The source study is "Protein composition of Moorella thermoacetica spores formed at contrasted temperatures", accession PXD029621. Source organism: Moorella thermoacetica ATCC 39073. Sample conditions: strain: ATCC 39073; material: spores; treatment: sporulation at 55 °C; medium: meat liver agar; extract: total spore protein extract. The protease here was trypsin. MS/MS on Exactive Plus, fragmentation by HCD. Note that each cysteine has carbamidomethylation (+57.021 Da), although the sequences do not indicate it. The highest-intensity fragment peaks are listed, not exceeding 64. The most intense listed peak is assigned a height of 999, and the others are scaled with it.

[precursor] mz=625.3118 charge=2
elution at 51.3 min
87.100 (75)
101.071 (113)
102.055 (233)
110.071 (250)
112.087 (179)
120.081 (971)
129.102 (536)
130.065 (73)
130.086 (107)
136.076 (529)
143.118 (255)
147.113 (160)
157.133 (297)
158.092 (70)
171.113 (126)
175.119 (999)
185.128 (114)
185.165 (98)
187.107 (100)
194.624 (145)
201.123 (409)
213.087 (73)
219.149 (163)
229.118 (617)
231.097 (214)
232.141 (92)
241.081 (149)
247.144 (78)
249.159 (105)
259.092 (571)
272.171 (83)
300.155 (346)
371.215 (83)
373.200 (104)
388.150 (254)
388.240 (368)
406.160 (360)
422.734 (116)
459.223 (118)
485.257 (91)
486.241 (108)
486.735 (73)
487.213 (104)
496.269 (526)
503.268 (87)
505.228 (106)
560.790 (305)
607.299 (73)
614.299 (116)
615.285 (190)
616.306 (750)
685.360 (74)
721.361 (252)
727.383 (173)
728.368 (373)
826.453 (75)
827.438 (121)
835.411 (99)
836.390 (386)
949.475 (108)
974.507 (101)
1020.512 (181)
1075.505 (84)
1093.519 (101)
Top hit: EEFVLEDGRR
Probability correct: 99%
Modifications: none; Formula: C53H84N16O19; Monoisotopic mass: 1248.6099 Da; Mass error: -0.7 ppm; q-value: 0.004; Cleavage: one end was not made by the enzyme; Order taken from the database: L5-E6, G8-R9
Marked peaks: 102.055 -> a1+; 112.087 -> imm(R-NH3); 120.081 -> imm(F); 158.092 -> y1-NH3+; 175.119 -> y1+; 219.149 -> internal FV-CO; 231.097 -> a2+; 241.081 -> b2-H2O+; 247.144 -> internal FV; 259.092 -> b2+; 371.215 -> y3-NH3+; 373.200 -> y6++; 388.150 -> b3-H2O+; 388.240 -> y3+; 406.160 -> b3+; 422.734 -> y7++; 485.257 -> y4-H2O+; 486.241 -> y4-NH3+; 487.213 -> b4-H2O+; 496.269 -> y8++; 503.268 -> y4+; 505.228 -> b4+; 560.790 -> y9++; 614.299 -> y5-H2O+; 615.285 -> y5-NH3+; 616.306 -> precursor-H2O++; 727.383 -> y6-H2O+; 728.368 -> y6-NH3+; 826.453 -> y7-H2O+; 827.438 -> y7-NH3+; 974.507 -> y8-NH3+; 1075.505 -> b9+